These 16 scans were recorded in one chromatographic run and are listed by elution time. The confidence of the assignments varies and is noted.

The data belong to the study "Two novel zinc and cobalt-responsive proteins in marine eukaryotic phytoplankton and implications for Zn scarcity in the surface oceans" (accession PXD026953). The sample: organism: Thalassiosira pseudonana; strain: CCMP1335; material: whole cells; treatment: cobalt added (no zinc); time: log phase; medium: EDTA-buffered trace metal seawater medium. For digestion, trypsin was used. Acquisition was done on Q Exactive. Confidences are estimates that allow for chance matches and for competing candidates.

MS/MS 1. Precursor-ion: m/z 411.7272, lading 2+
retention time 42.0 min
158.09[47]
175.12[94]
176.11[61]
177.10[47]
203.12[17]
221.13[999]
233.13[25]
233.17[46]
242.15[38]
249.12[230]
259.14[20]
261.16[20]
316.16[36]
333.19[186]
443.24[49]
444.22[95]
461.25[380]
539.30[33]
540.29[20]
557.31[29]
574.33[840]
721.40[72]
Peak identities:
175.12  y1
333.19  y3
461.25  y4
574.33  y5
721.40  y6
249.12  b2
158.09  y1-17
259.14  y2-17
316.16  y3-17
443.24  y4-18
444.22  y4-17
557.31  y5-17
221.13  a2
233.17  int. FL-28
242.15  int. LQ
261.16  int. FL
First choice: TFLQGTR (0.99)
Modified residues: none | Intensity explained: 94% | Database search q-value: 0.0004

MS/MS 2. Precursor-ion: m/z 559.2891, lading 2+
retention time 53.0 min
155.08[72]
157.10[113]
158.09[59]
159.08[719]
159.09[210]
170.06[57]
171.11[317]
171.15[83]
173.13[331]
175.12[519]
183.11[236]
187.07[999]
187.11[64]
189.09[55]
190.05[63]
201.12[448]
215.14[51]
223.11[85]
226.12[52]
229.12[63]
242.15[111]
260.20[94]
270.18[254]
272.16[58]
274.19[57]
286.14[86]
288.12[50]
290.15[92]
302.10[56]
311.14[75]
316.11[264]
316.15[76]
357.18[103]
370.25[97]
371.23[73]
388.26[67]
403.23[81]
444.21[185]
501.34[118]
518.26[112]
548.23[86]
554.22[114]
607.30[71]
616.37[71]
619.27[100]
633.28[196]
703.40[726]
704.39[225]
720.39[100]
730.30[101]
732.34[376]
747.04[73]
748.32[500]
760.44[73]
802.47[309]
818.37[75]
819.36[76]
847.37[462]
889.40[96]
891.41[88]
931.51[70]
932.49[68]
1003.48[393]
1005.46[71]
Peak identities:
260.20  y2
388.26  y3
501.34  y4
616.37  y5
703.40  y6
802.47  y7
931.51  y8
187.07  b2
316.11  b3
370.25  y3-18
371.23  y3-17
159.08  a2
288.12  a3
357.18  int. DIQ
444.21  int. SDIQ
First choice: GEEVSDIQLK (0.99)
Modified residues: none | Intensity explained: 35% | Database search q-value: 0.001

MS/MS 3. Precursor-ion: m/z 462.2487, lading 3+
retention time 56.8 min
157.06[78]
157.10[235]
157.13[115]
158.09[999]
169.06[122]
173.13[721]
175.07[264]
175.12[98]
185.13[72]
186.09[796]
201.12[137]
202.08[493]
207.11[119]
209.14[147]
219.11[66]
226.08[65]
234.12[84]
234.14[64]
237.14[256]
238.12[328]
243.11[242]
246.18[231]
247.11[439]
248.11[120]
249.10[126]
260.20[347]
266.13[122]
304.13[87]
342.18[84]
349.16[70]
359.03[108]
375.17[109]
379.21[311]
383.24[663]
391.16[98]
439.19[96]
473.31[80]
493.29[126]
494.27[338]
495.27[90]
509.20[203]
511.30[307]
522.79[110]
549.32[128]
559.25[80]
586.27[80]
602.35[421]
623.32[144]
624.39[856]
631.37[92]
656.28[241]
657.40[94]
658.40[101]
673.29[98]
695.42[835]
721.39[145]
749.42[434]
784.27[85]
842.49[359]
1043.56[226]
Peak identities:
246.18  y2
383.24  y3
511.30  y4
624.39  y5
695.42  y6
842.49  y7
1043.56  y9
186.09  b2
243.11  b3
342.18  b4
493.29  y4-18
494.27  y4-17
169.06  b2-17
226.08  b3-17
158.09  a2
157.10  int. GV
157.13  int. AL-28
185.13  int. AL
202.08  int. SN
209.14  int. HV-28
219.11  int. FA
237.14  int. HV
266.13  int. QH
379.21  int. LQH
First choice: NAGVSNFALQHVK (0.99)
Modified residues: none | Intensity explained: 57% | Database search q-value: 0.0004

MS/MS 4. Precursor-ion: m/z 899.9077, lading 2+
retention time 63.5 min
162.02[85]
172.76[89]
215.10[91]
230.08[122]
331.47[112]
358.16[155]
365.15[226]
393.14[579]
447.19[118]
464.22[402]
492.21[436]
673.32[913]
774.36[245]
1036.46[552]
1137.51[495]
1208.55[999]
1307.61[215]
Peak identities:
673.32  y6
774.36  y7
1036.46  y9
1137.51  y10
1208.55  y11
1307.61  y12
215.10  b2
492.21  b5
464.22  a5
230.08  int. DGG
393.14  int. DGGY
First choice: VDGGYVATFDTPNGEEK (0.90)
Modified residues: none | Intensity explained: 87% | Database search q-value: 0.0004

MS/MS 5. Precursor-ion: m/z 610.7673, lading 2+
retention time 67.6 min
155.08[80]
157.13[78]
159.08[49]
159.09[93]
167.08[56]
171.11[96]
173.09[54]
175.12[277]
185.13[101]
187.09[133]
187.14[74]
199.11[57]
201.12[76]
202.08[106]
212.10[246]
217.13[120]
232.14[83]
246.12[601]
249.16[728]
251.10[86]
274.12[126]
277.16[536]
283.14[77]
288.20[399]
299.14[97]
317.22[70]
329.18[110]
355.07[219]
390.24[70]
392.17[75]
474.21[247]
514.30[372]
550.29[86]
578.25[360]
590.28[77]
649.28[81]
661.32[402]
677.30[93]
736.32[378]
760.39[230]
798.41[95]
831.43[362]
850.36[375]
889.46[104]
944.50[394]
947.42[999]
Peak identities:
175.12  y1
232.14  y2
392.17  y3
578.25  y4
736.32  y6
850.36  y7
947.42  y8
474.21  y8^2
274.12  b2
246.12  a2
299.14  int. PNS
159.09  W immonium
First choice: SWPNSAWC[+57.0215]GR (0.99)
Modified residues: carbamidomethylation on C8 | Intensity explained: 39% | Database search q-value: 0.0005

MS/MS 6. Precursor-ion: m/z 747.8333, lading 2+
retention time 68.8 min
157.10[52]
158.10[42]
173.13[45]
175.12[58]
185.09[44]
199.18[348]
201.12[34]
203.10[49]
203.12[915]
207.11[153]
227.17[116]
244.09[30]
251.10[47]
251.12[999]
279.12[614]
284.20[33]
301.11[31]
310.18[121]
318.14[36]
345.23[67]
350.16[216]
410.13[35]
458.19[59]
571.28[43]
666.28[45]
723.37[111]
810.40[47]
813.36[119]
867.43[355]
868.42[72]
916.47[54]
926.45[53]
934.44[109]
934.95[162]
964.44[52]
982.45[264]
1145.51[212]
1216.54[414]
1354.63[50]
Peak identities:
310.18  y2
723.37  y6
810.40  y7
867.43  y8
982.45  y9
1145.51  y10
1216.54  y11
279.12  b2
350.16  b3
964.44  y9-18
251.12  a2
244.09  int. NE
301.11  int. GNE
First choice: FMAYDGSGNELYK (0.99)
Modified residues: none | Intensity explained: 55% | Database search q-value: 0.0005

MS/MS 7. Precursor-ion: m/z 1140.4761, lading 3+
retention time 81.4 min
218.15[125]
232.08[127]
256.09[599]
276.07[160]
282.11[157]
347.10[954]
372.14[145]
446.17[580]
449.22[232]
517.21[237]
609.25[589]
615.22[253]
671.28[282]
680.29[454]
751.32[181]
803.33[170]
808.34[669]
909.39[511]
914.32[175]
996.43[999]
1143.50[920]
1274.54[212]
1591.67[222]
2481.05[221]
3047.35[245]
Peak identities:
218.15  y2
449.22  y4
609.25  y5
680.29  y6
751.32  y7
808.34  y8
909.39  y9
996.43  y10
1143.50  y11
1274.54  y12
276.07  b2
347.10  b3
446.17  b4
517.21  b5
803.33  b8
671.28  b7-18
232.08  int. C[+57.0215]A
615.22  int. PEC[+57.0215]GGN
First choice: DC[+57.0215]AVATANPEC[+57.0215]GGNPSDLSTQMFSTGAAC[+57.0215]C[+57.0215]AAK (0.90)
Modified residues: carbamidomethylation on C2, carbamidomethylation on C11, carbamidomethylation on C29 and carbamidomethylation on C30 | Intensity explained: 81% | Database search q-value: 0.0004

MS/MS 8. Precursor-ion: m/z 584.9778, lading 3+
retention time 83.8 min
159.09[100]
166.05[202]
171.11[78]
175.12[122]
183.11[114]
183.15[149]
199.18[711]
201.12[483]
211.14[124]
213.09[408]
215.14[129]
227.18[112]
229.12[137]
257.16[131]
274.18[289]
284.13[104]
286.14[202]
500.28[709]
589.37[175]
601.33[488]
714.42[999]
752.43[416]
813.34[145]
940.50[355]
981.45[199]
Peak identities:
175.12  y1
274.18  y2
500.28  y4
601.33  y5
714.42  y6
227.18  b2
257.16  y2-17
199.18  a2
171.11  int. GI
183.15  int. IP-28
201.12  int. EV-28
211.14  int. IP
213.09  int. PD
215.14  int. IT
229.12  int. EV
284.13  int. DPA
First choice: LIPDPADM[+15.9949]GIITPEVR (0.90)
Modified residues: oxidation on M8 | Intensity explained: 73% | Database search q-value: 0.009

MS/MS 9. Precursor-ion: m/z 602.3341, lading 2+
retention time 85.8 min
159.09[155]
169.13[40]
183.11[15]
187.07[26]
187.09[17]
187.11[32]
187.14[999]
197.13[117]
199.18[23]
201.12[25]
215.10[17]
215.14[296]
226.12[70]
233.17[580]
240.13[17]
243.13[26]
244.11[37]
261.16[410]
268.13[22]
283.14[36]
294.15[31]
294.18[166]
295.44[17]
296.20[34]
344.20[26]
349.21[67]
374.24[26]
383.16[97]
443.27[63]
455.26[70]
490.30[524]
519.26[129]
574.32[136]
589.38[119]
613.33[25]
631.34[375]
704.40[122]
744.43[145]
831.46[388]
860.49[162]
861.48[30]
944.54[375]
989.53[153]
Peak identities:
294.18  y2
490.30  y4
589.38  y5
704.40  y6
860.49  y8
989.53  y9
215.14  b2
197.13  b2-18
187.14  a2
187.07  int. EG
187.11  int. VD-28
215.10  int. VD
243.13  int. LE
296.20  int. VPV
344.20  int. PVF
443.27  int. VPVF
First choice: TLEGVDVPVFK (0.99)
Modified residues: none | Intensity explained: 46% | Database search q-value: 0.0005

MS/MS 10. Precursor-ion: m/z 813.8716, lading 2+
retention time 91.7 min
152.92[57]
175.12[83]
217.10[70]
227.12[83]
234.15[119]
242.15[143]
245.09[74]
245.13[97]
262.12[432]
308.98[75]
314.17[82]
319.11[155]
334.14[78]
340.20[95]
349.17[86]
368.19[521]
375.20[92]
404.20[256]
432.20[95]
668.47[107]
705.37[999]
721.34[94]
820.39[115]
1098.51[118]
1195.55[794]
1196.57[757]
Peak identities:
175.12  y1
705.37  y6
820.39  y7
1098.51  y9
1195.55  y10
319.11  b4
432.20  b5
368.19  b5-64
404.20  a5
245.13  int. PF
First choice: GGGM[+15.9949]LPFMDPNVYGR (0.90)
Modified residues: oxidation on M4 | Intensity explained: 57% | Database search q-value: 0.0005

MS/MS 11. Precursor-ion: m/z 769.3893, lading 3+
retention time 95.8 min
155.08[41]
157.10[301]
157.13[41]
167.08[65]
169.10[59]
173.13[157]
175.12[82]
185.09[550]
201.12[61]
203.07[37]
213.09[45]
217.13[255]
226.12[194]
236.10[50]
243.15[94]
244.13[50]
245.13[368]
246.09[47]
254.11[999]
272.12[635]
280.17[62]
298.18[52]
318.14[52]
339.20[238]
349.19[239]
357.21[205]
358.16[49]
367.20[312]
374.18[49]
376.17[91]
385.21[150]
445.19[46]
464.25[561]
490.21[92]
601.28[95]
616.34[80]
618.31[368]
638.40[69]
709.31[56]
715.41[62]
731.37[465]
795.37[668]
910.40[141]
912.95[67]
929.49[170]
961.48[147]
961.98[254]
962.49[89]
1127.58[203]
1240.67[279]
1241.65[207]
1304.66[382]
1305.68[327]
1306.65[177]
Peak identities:
367.20  y3
464.25  y4
795.37  y7
910.40  y8
1304.66  y12
912.95  y16^2
961.48  y17^2
185.09  b2
272.12  b3
385.21  b4
349.19  y3-18
731.37  y7-64
929.49  y17-64^2
167.08  b2-18
254.11  b3-18
961.98  b18-17^2
157.10  a2
244.13  a3
357.21  a4
155.08  int. PG
169.10  int. PA
173.13  int. SL-28
201.12  int. SL
213.09  int. DP
217.13  int. PF-28
243.15  int. NK
245.13  int. PF
246.09  int. MN
280.17  int. PSL-18
298.18  int. PSL
318.14  int. PGY
376.17  int. PFM
490.21  int. PFMN
618.31  int. PFMNK
First choice: SPSLPFMNKPALLDPSM[+15.9949]PGYK (0.90)
Modified residues: oxidation on M17 | Intensity explained: 77% | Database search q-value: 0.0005

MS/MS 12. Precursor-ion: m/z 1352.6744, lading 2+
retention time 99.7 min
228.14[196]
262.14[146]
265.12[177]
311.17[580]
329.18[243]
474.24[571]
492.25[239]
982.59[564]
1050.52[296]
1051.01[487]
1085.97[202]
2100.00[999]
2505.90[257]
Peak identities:
262.14  y2
982.59  y9
2100.00  y24
1050.52  y24^2
228.14  b2
329.18  b3
492.25  b4
311.17  b3-18
474.24  b4-18
265.12  int. TY
1051.01  y24^2 isotope
First choice: NITYLPGGTSSDGGSGGGGSPGLLLNIDK (0.60); else something else (0.40)

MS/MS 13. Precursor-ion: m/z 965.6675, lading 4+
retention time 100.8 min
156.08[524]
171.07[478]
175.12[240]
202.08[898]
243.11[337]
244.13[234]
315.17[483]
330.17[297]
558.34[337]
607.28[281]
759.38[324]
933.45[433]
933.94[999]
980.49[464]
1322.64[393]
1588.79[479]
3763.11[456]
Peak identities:
175.12  y1
558.34  y5
980.49  y9
1322.64  y12
202.08  b2
315.17  b3
607.28  b5
330.17  int. EVT
First choice: SNLYEYGQYNGVADASDC[+57.0215]AEAC[+57.0215]VNEVTSSM[+15.9949]AAQLR (0.60); else something else (0.40)

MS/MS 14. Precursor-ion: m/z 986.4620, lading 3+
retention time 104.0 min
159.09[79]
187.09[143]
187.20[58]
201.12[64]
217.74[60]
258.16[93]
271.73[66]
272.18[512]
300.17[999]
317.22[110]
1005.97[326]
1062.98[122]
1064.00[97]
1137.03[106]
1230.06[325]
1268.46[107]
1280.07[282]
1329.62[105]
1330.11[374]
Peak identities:
317.22  y3
1062.98  y20^2
1280.07  y24^2
1329.62  y25^2
300.17  b2
272.18  a2
201.12  int. VT
159.09  W immonium
First choice: LWVTGEFDSMGYPRPEFDADQGAAAVK (0.60); else something else (0.40)

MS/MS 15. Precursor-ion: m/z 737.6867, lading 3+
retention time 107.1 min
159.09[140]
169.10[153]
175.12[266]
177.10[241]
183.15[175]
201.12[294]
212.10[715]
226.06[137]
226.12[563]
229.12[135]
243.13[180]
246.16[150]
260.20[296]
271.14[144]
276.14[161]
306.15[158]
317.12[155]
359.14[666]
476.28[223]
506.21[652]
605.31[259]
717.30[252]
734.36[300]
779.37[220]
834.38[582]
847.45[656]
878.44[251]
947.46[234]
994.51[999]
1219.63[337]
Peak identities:
260.20  y2
476.28  y4
605.31  y5
734.36  y6
847.45  y7
994.51  y8
1219.63  y10
276.14  b3
359.14  int. PNM[+15.9949]
506.21  int. FPNM[+15.9949]
717.30  int. PNM[+15.9949]FPN
First choice: GAFPNM[+15.9949]FPNPQFLEESEIK (0.90)
Modified residues: oxidation on M6 | Intensity explained: 50% | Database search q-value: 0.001

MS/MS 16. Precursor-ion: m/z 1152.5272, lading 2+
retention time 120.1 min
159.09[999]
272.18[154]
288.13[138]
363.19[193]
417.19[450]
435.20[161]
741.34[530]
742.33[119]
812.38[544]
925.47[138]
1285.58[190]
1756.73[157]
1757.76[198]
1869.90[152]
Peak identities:
363.19  y3
741.34  y7
812.38  y8
925.47  y9
1285.58  y12
435.20  b3
417.19  b3-18
288.13  int. TW
159.09  W immonium
First choice: FTWIDQDLC[+57.0215]EALAGGTYTDK (0.90)
Modified residues: carbamidomethylation on C9 | Intensity explained: 81% | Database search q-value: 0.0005